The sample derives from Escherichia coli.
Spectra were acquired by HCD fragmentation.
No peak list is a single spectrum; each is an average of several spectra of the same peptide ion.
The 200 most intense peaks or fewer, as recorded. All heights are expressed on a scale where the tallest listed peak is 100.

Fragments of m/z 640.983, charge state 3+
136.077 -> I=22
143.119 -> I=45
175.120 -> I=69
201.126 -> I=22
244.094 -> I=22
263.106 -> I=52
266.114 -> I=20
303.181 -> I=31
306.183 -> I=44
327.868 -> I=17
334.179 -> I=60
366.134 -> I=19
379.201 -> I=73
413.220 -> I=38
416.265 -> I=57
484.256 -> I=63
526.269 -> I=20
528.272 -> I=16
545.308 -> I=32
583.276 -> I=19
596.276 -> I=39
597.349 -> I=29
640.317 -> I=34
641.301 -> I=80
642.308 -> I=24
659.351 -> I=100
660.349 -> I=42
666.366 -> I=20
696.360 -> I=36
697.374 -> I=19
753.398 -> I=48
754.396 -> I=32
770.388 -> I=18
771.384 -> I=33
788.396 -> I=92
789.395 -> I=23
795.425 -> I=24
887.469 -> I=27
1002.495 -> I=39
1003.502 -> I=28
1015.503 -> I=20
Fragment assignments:
175.120	y1
303.181	y2
416.265	y3
545.308	y4
659.351	y5
788.396	y6
887.469	y7
1002.495	y8
770.388	y6-H2O
266.114	b2-H2O
379.201	b3-H2O
526.269	b4-H2O
244.094	internal EN
263.106	internal FD
660.349	y5 iso1
789.395	y6 iso1
1003.502	y8 iso1
Leading candidate: [Carboxymethyl]-QPIFDLFDVENEIQR [near certain]
Source protein: Ribonuclease G (rng, P0A9J0) | Position in protein: 264-278 | Species: Escherichia coli